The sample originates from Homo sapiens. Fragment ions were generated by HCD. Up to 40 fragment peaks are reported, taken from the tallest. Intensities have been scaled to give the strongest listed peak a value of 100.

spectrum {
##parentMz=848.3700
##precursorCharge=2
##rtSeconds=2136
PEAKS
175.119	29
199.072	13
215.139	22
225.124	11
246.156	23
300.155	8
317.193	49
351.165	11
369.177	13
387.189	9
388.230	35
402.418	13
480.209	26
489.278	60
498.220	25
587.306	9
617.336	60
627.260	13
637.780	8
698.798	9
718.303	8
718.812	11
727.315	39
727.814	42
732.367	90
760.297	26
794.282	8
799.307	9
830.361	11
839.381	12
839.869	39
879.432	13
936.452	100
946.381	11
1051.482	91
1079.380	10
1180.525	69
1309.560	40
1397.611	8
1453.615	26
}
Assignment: ELGSEEDGFDGATAAAR
Confidence: 90%
Modifications: none
Elemental formula: C69H106N20O30
Matched intensity: 87%
Source protein: Protein phosphatase 3 catalytic subunit alpha (PPP3CA, Q08209)
Taxon: Homo sapiens
Observed mass: 1694.725 Da
Residues the ladder does not order: E1-L2, G11-A12
Labelled peaks: 175.119 = y1 | 215.139 = a2 | 225.124 = b2-H2O | 246.156 = y2 | 300.155 = b3 | 317.193 = y3 | 369.177 = b4-H2O | 387.189 = b4 | 388.230 = y4 | 489.278 = y5 | 498.220 = b5-H2O | 617.336 = y7 | 627.260 = b6-H2O | 698.798 = y14^2 | 718.303 = y15-H2O^2 | 727.315 = y15^2 | 727.814 = y15^2+i | 732.367 = y8 | 760.297 = b7 | 799.307 = b8-H2O | 839.869 = precursor-NH3^2 | 879.432 = y9 | 936.452 = y10 | 946.381 = b9-H2O | 1051.482 = y11 | 1180.525 = y12 | 1309.560 = y13 | 1453.615 = y15